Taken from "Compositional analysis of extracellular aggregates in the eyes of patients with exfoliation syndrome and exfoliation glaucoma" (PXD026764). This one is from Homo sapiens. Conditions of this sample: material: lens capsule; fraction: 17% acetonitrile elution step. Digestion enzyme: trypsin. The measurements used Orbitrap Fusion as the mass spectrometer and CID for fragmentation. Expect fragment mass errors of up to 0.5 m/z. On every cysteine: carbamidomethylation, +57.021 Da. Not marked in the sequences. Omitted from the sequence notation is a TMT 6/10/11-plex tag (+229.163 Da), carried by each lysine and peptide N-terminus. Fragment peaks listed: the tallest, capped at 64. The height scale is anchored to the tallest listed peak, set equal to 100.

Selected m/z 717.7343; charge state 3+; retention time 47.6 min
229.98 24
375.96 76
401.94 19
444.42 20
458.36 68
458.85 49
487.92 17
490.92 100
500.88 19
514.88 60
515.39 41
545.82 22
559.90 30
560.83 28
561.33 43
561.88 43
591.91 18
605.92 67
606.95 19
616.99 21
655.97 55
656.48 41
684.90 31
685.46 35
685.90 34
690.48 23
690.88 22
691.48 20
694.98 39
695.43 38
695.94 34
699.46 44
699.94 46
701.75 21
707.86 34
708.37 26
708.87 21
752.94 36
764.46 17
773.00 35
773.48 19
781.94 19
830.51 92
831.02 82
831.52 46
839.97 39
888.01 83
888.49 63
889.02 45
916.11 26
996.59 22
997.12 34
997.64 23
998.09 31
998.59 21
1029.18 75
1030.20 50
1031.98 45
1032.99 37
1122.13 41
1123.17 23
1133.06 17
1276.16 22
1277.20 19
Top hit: AKEELPGQSFDN(deam)K
Confidence in the match: 99%
Mods: deamidation on N12
Molecular formula: C87[13C]12H158N19[15N]3O30
Calculated mass: 2150.1828 Da
Intensity explained: 45%
Backbone bonds with an ion: 8 of 12
Precursor neutral mass: 2150.181 Da
Stretches of unproven order: A1-E4, P6-G7
Ions assigned: 490.92 y2; 830.51 b11^2; 888.01 b12^2; 375.96 y1; 1029.18 b5; 458.36 b4^2; 605.92 y3; 514.88 b5^2; 655.97 b8^2; 1030.20 b5 iso1; 699.94 b9^2; 561.88 y8^2; 1122.13 y8; 839.97 y5; 752.94 y4; 773.00 b10^2; 916.11 b4; 690.48 b9-H2O^2; 1123.17 y8 iso1; 606.95 y3 iso1; 591.91 b7^2; 764.46 b10-H2O^2 or b10-NH3^2